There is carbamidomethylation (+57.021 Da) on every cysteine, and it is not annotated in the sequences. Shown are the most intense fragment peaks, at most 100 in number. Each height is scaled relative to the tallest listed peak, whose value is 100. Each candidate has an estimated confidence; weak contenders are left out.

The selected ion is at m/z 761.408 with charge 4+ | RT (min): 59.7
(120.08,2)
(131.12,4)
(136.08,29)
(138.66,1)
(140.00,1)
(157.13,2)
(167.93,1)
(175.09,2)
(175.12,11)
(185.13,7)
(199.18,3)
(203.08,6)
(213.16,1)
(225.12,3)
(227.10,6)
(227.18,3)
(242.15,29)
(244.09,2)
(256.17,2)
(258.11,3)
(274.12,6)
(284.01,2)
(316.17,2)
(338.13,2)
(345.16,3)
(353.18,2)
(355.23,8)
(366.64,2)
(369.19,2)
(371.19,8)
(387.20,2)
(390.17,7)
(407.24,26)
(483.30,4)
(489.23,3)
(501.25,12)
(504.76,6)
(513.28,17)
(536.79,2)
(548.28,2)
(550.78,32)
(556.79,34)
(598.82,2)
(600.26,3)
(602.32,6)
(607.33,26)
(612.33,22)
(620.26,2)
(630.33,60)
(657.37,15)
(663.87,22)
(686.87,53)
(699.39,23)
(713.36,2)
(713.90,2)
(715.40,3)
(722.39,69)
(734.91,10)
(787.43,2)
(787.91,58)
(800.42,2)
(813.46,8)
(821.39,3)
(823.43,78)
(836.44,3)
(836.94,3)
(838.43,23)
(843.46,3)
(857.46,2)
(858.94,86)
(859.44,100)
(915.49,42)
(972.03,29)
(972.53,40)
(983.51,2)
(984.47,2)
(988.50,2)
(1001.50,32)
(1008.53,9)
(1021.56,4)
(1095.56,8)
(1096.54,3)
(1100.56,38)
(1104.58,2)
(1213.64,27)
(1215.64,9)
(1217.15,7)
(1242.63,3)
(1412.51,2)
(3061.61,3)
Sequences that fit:
  LQLQEPEYVLLAAMALFSPDRPGVTQR: 99%
Modified residues: none
Monoisotopic mass: 3041.6008 Da
Share of listed intensity explained: 84%
Backbone bonds with an ion: 19 of 26
Protein: Nuclear receptor subfamily 1 group I member 3 (NR1I3, Q14994)
Observed mass: 3041.603 Da
Order not shown by the fragments: L1-Q2, P6-E7, P19-D20, P22-Q26
Fragment assignments: 859.44 (y16²⁺ iso1) | 858.94 (y16²⁺) | 823.43 (y15²⁺) | 722.39 (y13²⁺) | 630.33 (y11²⁺) | 787.91 (y14²⁺) | 686.87 (y12²⁺) | 915.49 (y17²⁺) | 972.53 (y18²⁺ iso1) | 1100.56 (b9) | 556.79 (y10²⁺) | 1001.50 (b8) | 242.15 (b2) | 136.08 (Imm-Y) | 972.03 (y18²⁺) | 1213.64 (b10) | 407.24 (y7²⁺) | 838.43 (b7) | 612.33 (b5) | 513.28 (y9²⁺) | 657.37 (y6) | 175.12 (y1) | 1008.53 (y9-NH3) | 371.19 (int. LQE) | 813.46 (y7) | 1095.56 (y10-NH3) | 355.23 (b3) | 390.17 (int. PEY) | 185.13 (int. LA) | 203.08 (int. AM) | 602.32 (int. PEYVL) | 227.10 (int. EP) | 504.76 (y9-NH3²⁺) | 274.12 (int. AAM) | 1021.56 (y19²⁺) | 483.30 (b4) | 345.16 (int. AAMA) | 258.11 (int. QE) | 489.23 (int. PEYV) | 225.12 (b2-NH3) | 199.18 (int. LL-CO) | 227.18 (int. LL) | 1242.63 (y11-NH3) | 157.13 (int. LA-CO) | 387.20 (y3-NH3) | 984.47 (b8-NH3) | 548.28 (y10-NH3²⁺) | 175.09 (int. AM-CO) | 353.18 (int. LQE-H2O) | 120.08 (Imm-F) | 256.17 (int. LAA) | 369.19 (int. PDR) | 316.17 (int. MAL) | 213.16 (int. VL)

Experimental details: Species: Homo sapiens. Cleaved with trypsin. Fragmentation method: HCD.